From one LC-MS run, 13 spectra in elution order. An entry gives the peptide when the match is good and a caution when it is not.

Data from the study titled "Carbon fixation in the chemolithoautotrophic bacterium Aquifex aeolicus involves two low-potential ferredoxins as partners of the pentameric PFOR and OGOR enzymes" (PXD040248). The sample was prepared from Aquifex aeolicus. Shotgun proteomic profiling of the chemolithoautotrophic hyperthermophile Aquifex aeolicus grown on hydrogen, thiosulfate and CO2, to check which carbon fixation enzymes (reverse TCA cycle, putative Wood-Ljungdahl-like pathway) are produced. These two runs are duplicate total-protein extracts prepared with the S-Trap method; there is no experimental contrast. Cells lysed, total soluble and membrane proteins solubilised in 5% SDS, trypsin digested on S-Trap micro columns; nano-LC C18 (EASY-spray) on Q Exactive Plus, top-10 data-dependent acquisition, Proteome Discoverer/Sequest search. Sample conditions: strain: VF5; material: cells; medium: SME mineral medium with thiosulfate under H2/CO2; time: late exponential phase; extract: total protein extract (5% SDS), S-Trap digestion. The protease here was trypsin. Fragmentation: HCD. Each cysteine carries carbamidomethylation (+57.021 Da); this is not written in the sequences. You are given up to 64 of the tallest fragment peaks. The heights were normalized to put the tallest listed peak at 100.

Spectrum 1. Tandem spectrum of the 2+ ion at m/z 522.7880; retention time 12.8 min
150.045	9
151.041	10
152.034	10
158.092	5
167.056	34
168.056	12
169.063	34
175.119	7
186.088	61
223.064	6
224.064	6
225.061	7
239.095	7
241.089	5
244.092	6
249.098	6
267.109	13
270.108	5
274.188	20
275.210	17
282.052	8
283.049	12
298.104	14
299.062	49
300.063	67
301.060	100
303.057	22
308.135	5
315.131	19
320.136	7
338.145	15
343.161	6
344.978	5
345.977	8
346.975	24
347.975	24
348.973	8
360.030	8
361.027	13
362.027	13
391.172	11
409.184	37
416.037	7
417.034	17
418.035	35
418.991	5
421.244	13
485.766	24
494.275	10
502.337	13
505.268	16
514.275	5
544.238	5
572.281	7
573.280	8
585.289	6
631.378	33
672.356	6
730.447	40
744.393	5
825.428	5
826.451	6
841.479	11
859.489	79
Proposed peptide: GQEVENLKK
Conf.: confident
Close rivals: n/a
Intensity explained: 34%
Protein match: Small ribosomal subunit protein uS3 (rpsC, O66437)
Organism: Aquifex aeolicus
Labelled peaks:
y7: 859.489
b2: 186.088
y6: 730.447
b2-NH3: 169.063
y5: 631.378
y8-NH3^2: 485.766
b3: 315.131
y2: 275.210
b3-NH3: 298.104
y4: 502.337
y7-H2O^2: 421.244
y7-H2O: 841.479
y8^2: 494.275
internal VEN: 343.161
p-NH3^2: 514.275
a2: 158.092

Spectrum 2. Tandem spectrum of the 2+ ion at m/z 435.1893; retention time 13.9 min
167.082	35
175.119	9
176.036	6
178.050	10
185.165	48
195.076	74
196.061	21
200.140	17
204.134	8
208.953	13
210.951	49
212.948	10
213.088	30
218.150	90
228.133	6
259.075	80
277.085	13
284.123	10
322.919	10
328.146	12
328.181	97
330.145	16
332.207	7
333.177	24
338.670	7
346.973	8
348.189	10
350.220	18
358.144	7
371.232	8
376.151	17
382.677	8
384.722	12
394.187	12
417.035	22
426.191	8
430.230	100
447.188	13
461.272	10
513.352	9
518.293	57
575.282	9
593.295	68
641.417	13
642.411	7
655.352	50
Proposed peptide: EM(+15.99)YPDAK
Conf.: confident
Close rivals: n/a
Intensity explained: 40%
Protein match: Quinolinate synthase (nadA, O67730)
Organism: Aquifex aeolicus
Labelled peaks:
y4: 430.230
y2: 218.150
b2-H2O: 259.075
y5: 593.295
b2-CH4SO: 213.088
y3: 333.177
y2-H2O: 200.140
b3-CH4SO: 376.151
b2: 277.085
internal YPDA: 447.188
internal PDA: 284.123
y5-H2O: 575.282
Likely interfering peptide: VIHGIGSGK [z=2] - y2 204.134, y4 348.189, b3 350.220, y5 461.272, y6 518.293, y7 655.352

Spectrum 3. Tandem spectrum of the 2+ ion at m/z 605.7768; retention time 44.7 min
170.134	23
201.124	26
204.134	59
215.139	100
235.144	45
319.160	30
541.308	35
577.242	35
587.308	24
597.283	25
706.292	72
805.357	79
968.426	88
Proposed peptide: EIYVEEEDGK
Conf.: confident
Close rivals: n/a
Intensity explained: 72%
Protein match: Uncharacterized protein aq_1176 (aq_1176, O67237)
Organism: Aquifex aeolicus
Labelled peaks:
a2: 215.139
y8: 968.426
y7: 805.357
y6: 706.292
y2: 204.134
y5: 577.242
y3: 319.160

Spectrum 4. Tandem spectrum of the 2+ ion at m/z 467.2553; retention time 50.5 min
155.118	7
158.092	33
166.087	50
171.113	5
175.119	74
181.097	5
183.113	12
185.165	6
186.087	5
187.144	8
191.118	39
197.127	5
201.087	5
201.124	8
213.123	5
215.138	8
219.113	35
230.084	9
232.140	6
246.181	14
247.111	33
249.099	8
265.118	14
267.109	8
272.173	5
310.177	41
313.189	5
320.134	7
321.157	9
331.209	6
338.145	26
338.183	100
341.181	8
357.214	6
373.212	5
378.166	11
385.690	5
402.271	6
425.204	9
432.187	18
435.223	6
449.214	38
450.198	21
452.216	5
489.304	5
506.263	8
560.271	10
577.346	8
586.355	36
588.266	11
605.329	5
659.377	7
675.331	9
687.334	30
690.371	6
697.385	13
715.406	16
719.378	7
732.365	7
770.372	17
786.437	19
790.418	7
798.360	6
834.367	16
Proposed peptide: FAEPSGVVK
Conf.: confident
Close rivals: n/a
Intensity explained: 19%
Protein match: NADH-quinone oxidoreductase subunit J (nuoJ1, O67338)
Organism: Aquifex aeolicus
Labelled peaks:
a2: 191.118
y6: 586.355
b2: 219.113
y8: 786.437
y7: 715.406
y2: 246.181
y7-H2O: 697.385
y4: 402.271
y5: 489.304
Likely interfering peptide: VM(+15.99)VYDYK [z=2] - b2 247.111, y2 310.177, y3 425.204, y4 588.266, y5 687.334, y6 834.367

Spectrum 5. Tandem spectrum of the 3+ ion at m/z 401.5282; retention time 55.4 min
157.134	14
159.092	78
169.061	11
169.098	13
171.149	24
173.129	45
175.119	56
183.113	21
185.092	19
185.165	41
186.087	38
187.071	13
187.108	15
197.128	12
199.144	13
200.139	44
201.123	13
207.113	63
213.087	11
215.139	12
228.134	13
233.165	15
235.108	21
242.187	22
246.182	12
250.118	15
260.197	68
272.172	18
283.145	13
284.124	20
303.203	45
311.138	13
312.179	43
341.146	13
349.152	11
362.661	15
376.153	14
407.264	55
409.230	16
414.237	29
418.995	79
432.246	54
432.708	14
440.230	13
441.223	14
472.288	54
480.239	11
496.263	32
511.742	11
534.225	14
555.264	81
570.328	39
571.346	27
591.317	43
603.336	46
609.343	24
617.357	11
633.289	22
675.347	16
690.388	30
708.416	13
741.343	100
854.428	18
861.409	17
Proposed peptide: YANLWNEHR
Conf.: confident
Close rivals: n/a
Intensity explained: 28%
Protein match: Pyridoxine 5'-phosphate synthase (pdxJ, O67417)
Organism: Aquifex aeolicus
Labelled peaks:
y5: 741.343
y4: 555.264
immonium W: 159.092
a2: 207.113
y1: 175.119
y2: 312.179
b2: 235.108
y6: 854.428
y5-NH3^2: 362.661
y3: 441.223
y8-NH3^2: 511.742
b3: 349.152

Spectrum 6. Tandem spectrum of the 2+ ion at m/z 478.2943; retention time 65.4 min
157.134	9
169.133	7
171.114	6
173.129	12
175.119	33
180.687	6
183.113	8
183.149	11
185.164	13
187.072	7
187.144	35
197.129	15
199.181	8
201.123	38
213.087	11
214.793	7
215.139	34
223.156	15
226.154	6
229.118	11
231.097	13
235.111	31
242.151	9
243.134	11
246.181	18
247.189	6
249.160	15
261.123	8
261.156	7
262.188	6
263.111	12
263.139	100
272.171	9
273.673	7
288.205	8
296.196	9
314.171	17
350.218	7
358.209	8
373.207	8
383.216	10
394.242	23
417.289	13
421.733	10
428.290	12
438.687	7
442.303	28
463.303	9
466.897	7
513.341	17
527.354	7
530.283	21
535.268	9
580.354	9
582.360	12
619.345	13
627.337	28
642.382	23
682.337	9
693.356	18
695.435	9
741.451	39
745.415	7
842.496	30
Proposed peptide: ITVEAPVVK
Conf.: confident
Close rivals: n/a
Intensity explained: 25%
Protein match: Copper chaperone PCu(A)C (aq_1253, O67294)
Organism: Aquifex aeolicus
Labelled peaks:
y7: 741.451
a2: 187.144
b2: 215.139
y8: 842.496
y4: 442.303
y6: 642.382
y2: 246.181
y5: 513.341
b2-H2O: 197.129
b3-H2O: 296.196

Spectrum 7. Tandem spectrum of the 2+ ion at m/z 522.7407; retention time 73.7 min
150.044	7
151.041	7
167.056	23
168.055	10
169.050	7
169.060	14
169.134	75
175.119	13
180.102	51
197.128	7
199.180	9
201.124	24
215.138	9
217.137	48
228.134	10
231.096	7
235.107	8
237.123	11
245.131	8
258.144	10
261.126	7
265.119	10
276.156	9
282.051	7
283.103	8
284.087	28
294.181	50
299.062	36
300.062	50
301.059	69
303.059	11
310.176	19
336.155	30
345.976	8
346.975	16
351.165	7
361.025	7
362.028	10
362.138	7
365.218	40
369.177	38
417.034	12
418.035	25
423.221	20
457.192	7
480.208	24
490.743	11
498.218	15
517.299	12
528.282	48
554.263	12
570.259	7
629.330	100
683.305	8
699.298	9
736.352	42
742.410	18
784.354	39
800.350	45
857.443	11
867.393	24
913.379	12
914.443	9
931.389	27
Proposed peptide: LMTEM(+15.99)FEK
Conf.: leaning
Close rivals: LM(+15.99)TEMFEK [doubtful]
The fragments leave the site open.
Protein match: Putative carboxymethylenebutenolidase (aq_1997, O67802)
Organism: Aquifex aeolicus
Labelled peaks for the leading candidate:
a2: 217.137
y6: 800.350
y6-CH4SO: 736.352
y7: 931.389
y7-CH4SO: 867.393
y3: 423.221
y7-H2O: 913.379
p-CH4SO^2: 490.743
y2-H2O: 258.144
y2: 276.156
y5: 699.298
b2: 245.131
y7-H2O^2: 457.192
y4: 570.259
Likely interfering peptide: EGDITYAFK [z=2] - y2 294.181, y3 365.218, y4 528.282, y5 629.330, y6 742.410, y7 857.443

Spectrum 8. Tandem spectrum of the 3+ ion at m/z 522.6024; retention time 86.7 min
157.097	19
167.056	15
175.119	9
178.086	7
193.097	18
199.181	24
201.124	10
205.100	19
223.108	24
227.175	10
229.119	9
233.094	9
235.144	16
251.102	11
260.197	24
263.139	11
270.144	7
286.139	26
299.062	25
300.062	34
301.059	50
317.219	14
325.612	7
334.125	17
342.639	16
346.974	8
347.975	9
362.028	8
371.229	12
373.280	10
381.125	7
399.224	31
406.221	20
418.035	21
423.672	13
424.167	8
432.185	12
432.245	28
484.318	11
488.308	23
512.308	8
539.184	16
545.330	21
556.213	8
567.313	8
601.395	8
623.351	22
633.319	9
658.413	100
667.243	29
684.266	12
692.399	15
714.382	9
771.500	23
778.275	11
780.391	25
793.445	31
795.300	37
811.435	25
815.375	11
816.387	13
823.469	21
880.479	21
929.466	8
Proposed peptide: GDNHDQQLGIDIIK
Conf.: confident
Close rivals: n/a
Intensity explained: 32%
Protein match: Chaperonin GroEL (groEL, O67943)
Organism: Aquifex aeolicus
Labelled peaks:
y6: 658.413
b7: 795.300
internal LGID: 399.224
b6: 667.243
internal GID: 286.139
y2: 260.197
y7: 771.500
y4: 488.308
b6^2: 334.125
b5: 539.184
b7-NH3: 778.275
y3: 373.280
y5: 601.395
b6-NH3^2: 325.612

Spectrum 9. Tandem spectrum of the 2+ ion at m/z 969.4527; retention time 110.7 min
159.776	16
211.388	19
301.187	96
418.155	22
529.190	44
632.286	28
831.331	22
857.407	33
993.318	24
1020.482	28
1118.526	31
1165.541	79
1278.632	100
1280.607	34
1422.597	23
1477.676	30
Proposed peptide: SGEGSEILSQELYDEPGK
Conf.: tentative
Close rivals: n/a
Labelled peaks:
y11: 1278.632
y3: 301.187
y10: 1165.541
b6-H2O: 529.190
b5: 418.155

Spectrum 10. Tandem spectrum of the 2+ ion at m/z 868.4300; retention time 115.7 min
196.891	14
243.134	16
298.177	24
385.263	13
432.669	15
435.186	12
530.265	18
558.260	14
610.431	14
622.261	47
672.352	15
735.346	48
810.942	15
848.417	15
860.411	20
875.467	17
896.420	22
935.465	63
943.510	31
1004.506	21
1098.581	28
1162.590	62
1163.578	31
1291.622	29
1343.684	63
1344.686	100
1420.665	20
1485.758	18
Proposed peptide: TTLEEGGLSIIGM(+15.99)GEGR
Conf.: fairly confident
Close rivals: n/a
Intensity explained: 40%
Protein match: Cell division protein FtsZ (ftsZ, O66809)
Organism: Aquifex aeolicus
Labelled peaks:
y9: 935.465
y12: 1162.590
y7: 735.346
y6: 622.261
y13: 1291.622
b3-H2O: 298.177
y14: 1420.665
y8: 848.417
y6-CH4SO: 558.260

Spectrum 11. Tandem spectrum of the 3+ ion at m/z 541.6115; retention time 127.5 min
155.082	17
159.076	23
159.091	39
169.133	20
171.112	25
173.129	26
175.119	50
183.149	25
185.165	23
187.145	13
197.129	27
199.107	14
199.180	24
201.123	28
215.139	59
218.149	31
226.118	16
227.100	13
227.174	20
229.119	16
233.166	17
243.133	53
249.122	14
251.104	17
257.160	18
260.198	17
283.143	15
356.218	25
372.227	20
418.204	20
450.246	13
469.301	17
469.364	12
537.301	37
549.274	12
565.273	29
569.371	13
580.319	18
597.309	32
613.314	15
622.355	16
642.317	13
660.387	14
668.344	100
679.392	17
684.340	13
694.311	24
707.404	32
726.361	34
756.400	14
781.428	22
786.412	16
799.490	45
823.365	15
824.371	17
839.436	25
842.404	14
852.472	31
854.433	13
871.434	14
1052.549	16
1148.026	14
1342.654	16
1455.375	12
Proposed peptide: GGGISAQAEAIMYGVAK
Conf.: fairly confident
Close rivals: n/a
Intensity explained: 20%
Protein match: Small ribosomal subunit protein uS9 (rpsI, O67723)
Organism: Aquifex aeolicus
Labelled peaks:
y6: 668.344
y5: 537.301
y2: 218.149
y8: 852.472
y2-NH3: 201.123
y7: 781.428
y10: 1052.549
b10: 842.404
b8: 642.317
Likely interfering peptide: IELLISEEEFNER [z=3] - y1 175.119, b2 243.133, b3 356.218, y3 418.204, b4 469.301, y4 565.273, y6 823.365

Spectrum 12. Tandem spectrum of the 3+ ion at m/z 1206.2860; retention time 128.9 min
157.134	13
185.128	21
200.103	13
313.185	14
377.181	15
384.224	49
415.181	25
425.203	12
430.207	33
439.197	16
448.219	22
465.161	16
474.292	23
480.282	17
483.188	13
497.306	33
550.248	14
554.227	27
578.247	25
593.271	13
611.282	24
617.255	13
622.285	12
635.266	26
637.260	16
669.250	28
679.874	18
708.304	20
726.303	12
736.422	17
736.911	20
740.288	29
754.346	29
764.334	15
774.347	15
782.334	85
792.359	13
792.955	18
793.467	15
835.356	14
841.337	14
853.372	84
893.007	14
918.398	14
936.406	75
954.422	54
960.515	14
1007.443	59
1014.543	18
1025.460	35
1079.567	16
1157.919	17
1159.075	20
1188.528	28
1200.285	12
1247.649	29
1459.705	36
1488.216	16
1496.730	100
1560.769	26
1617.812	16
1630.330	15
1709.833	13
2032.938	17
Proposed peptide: AIAQLKPDVEVHGLIGAAENMPDGNAYRPDDVIK
Conf.: fairly confident
Close rivals: n/a
Intensity explained: 31%
Protein match: Probable cytosol aminopeptidase (pepA, O67868)
Organism: Aquifex aeolicus
Labelled peaks:
y28^2: 1496.730
b4: 384.224
y13: 1459.705
b5: 497.306
y11: 1247.649
y29^2: 1560.769
y4: 474.292
b2: 185.128
b13^2: 679.874
b15^2: 792.955
y19: 2032.938
b5-NH3: 480.282
b14^2: 736.422
b21^2: 1079.567
y28-NH3^2: 1488.216
internal IAQ: 313.185
internal GAA: 200.103
a2: 157.134
p-H2O^3: 1200.285

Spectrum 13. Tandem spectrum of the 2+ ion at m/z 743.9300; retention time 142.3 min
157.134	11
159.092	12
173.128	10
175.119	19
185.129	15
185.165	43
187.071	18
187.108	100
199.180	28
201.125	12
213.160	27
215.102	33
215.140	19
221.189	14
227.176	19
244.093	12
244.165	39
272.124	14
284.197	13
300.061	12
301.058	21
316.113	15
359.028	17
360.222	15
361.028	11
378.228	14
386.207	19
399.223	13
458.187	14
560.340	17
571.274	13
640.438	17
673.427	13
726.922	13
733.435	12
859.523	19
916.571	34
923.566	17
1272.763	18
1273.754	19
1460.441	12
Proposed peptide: DVGDALYLLAVIPK
Conf.: fairly confident
Close rivals: n/a
Intensity explained: 33%
Protein match: Large ribosomal subunit protein uL22 (rplV, O66436)
Organism: Aquifex aeolicus
Labelled peaks:
a2: 187.108
y2: 244.165
b2: 215.102
y12: 1272.763
y6: 640.438
b5: 458.187
b3: 272.124
b6: 571.274
internal LAV: 284.197
internal GDA: 244.093